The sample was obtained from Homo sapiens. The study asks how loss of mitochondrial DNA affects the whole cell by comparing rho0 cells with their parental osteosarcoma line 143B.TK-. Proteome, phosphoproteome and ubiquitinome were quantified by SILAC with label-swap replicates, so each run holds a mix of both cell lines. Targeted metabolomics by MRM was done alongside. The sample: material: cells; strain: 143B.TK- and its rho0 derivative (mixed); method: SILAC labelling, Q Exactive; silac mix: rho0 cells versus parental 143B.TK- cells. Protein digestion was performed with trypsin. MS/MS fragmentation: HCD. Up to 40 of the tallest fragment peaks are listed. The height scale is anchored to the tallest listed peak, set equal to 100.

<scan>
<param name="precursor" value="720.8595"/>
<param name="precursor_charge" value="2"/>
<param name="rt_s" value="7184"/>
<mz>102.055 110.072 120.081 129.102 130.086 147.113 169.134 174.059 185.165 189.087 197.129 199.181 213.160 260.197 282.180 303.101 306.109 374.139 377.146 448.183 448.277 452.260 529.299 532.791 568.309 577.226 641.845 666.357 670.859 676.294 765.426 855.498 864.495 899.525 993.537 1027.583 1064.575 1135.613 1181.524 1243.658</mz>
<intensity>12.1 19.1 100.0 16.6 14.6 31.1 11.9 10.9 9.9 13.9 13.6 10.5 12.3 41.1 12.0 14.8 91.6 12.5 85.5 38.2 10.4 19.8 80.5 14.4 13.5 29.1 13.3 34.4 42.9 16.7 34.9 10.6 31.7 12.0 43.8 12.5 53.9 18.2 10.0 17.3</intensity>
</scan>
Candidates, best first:
1. [Carbamyl]-DFAAEVVHPGDLK (confidence 0.99)
Modified residues: carbamylation on the N-terminus | Chemical formula: C64H97N17O21 | Monoisotopic mass: 1439.7045 Da | Share of listed intensity explained: 77% | From protein: Tyrosine--tRNA ligase, cytoplasmic (YARS1, P54577) | Residues: 298-310 | Species: Homo sapiens | Measured neutral mass: 1439.704 Da | Residues the ladder does not order: P9-D11
Peak identities: 120.081 (imm(F)) | 306.109 (b2) | 377.146 (b3) | 529.299 (y5) | 1064.575 (y10) | 993.537 (y9) | 260.197 (y2) | 448.183 (b4) | 765.426 (y7) | 666.357 (y6) | 864.495 (y8) | 147.113 (y1) | 577.226 (b5) | 110.072 (imm(H)) | 1135.613 (y11) | 676.294 (b6) | 129.102 (y1-H2O) | 130.086 (y1-NH3) | 532.791 (y10++) | 568.309 (y11++) | 641.845 (y12++) | 102.055 (imm(E)) | 1181.524 (b11)